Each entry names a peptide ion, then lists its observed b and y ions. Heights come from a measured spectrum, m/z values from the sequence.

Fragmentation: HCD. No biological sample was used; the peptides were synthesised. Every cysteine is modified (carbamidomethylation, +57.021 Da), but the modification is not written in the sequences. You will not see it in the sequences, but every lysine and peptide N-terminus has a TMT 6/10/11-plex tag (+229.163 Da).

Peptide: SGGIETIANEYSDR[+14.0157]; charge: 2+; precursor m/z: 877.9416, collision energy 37
189.13	100	y1
304.16	4	y2
317.20	22	b1
374.22	10	b2
391.19	5	y3
431.25	27	b3
544.33	21	b4
554.26	20	y4
673.37	28	b5
683.30	3	y5
774.42	30	b6
797.34	4	y6
868.38	8	y7
887.50	14	b7
958.54	11	b8
981.46	3	y8
1072.58	4	b9
1082.51	7	y9
1201.63	5	b10
1211.55	3	y10
1438.68	2	y13
1566.75	2	b13

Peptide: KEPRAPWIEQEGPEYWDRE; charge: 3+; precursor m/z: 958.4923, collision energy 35
148.06	4	y1
304.16	100	y2
358.74	6	b2++
419.19	9	y3
485.32	17	b4++
520.83	12	b5++
569.36	5	b6++
587.43	27	b1
605.27	10	y4
662.40	22	b7++
716.47	46	b2
718.94	14	b8++
768.33	29	y5
783.46	28	b9++
847.49	16	b10++
912.01	25	b11++
940.53	16	b12++
994.43	9	y7
1040.66	5	b5
1051.45	39	y8
1053.57	20	b14++
1079.50	28	y17++
1135.10	4	b15++
1180.49	11	y9
1285.66	9	b17++
1308.55	10	y10
1437.59	5	y11

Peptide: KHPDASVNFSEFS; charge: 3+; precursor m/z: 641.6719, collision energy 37
106.05	4	y1
253.12	25	y2
294.22	5	b1++
362.75	15	b2++
411.27	1	b3++
468.79	56	b4++
504.31	19	b5++
547.82	59	b6++
587.43	14	b1
597.36	35	b7++
654.38	100	b8++
724.49	11	b2
727.91	15	b9++
771.43	6	b10++
835.95	4	b11++
936.57	2	b4
1094.64	1	b6
1193.70	1	b7

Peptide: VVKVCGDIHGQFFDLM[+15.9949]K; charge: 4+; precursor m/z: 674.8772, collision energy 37
329.24	4	b1
376.28	16	y1
393.29	4	b3++
428.31	3	b2
442.82	4	b4++
489.62	6	b9+++
508.63	8	b10+++
522.84	2	b5++
523.31	5	y2
551.32	8	b11+++
600.34	2	b12+++
608.86	100	b7++
636.40	3	y3
665.40	29	b8++
687.70	3	b14+++
733.93	5	b9++
751.42	3	y4
762.44	5	b10++
785.56	1	b3
826.47	2	b11++
898.49	2	y5
1045.56	1	y6
1216.71	5	b7
1329.80	2	b8

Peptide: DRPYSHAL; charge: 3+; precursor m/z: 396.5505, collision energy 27
132.10	10	y1
203.14	11	y2
251.15	4	b2++
344.18	1	y6++
345.20	2	b1
381.21	3	b4++
424.73	9	b5++
427.23	1	y4
493.26	100	b6++
528.77	23	b7++
848.45	1	b5

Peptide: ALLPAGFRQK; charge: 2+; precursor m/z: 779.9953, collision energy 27
301.21	25	b1
376.28	6	y1
414.29	42	b2
504.33	5	y2
516.81	9	y7++
527.38	100	b3
573.35	3	y8++
592.36	4	b9++
629.90	4	y9++
660.44	2	y3
695.47	4	b5
807.50	2	y4
864.53	4	y5
935.56	2	y6
1032.62	74	y7
1055.66	2	b8
1145.70	13	y8
1258.78	12	y9